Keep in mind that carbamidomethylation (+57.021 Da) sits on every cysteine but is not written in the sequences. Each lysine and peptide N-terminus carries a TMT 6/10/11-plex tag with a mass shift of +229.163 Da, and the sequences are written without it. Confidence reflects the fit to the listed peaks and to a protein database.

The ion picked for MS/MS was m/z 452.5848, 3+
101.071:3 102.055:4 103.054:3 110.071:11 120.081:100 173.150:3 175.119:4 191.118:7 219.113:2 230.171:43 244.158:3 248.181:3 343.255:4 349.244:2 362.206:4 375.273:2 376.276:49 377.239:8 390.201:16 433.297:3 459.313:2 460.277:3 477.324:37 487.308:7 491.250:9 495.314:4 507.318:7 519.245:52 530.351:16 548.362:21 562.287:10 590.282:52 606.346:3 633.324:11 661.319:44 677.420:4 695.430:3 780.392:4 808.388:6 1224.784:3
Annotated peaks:
| m/z | ion |
|---|---|
| 102.055 | immonium E |
| 120.081 | immonium F |
| 191.118 | int(AF-CO) |
| 219.113 | int(AF) |
| 230.171 | tag ion |
| 362.206 | a1 |
| 376.276 | y1 |
| 390.201 | b1 |
| 459.313 | y2-H2O |
| 477.324 | y2 |
| 491.250 | a2 |
| 519.245 | b2 |
| 530.351 | y3-H2O |
| 548.362 | y3 |
| 562.287 | a3 |
| 590.282 | b3 |
| 633.324 | a4 |
| 661.319 | b4 |
| 677.420 | y4-H2O |
| 695.430 | y4 |
| 780.392 | a5 |
| 808.388 | b5 |
Rank 1: CEAAFATK, high
Modified residues: only the fixed ones; Chemical formula: C54[13C]8H100N12[15N]2O17S; Calculated mass: 1354.7321 Da; Bonds covered: 7 of 7; Taxon: Homo sapiens; Precursor neutral mass: 1354.733 Da; Order not fixed by the main ion series: none

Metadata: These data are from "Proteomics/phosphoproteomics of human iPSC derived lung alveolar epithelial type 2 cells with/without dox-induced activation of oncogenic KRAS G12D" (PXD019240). Sample: Homo sapiens. Experimental condition: strain: iPSC line with NKX2-1 GFP and SFTPC tdTomato reporters; material: iPSC-derived alveolar epithelial type 2 cells; genotype: doxycycline-inducible KRAS G12D in AAVS1; extract: whole proteome; tmt mix: doxycycline vs vehicle. The protein sample was treated with trypsin for digestion. The instrument used was Q Exactive HF-X. Multiply charged fragments may be listed at their singly charged m/z, since the data were charge-deconvoluted.